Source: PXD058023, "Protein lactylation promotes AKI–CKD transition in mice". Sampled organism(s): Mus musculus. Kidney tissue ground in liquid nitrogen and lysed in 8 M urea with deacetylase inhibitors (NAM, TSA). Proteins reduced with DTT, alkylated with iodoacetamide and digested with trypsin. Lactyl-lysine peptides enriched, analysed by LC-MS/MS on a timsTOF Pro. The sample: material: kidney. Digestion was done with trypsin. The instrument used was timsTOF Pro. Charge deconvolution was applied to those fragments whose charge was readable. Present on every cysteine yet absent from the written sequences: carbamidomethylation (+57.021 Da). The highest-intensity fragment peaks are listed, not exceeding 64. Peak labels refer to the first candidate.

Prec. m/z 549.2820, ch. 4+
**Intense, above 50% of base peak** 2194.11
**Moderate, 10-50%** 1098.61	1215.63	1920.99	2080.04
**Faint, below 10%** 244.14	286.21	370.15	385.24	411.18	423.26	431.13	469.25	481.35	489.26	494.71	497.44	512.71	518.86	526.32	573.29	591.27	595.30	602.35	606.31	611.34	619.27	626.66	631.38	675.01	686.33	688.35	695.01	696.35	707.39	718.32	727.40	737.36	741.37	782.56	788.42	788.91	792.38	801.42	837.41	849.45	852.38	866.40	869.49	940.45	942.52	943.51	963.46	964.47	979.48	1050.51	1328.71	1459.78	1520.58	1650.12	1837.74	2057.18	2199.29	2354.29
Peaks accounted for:
ion	m/z
y_4	606.31
y_5	737.36
y_6	866.40
y_7	979.48
y_8	1050.51
y_12^2+	788.42
y_15	1920.99
b_3	411.18
b_5	619.27
b_10	1215.63
b_11	1328.71
precursor	2194.11
Candidate peptides:
  LCHAHPTLK[+86.0368]AIEMFHFR: 0.85
Mods: hydroxyisobutyrylation on K9 | Monoisotopic mass: 2193.0976 Da | Error: +0.6 ppm | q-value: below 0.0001 | Organism: Mus musculus | Neutral mass: 2193.099 Da | Order not shown by the fragments: L1-C2, A4-H5, P6-K9, F14-R17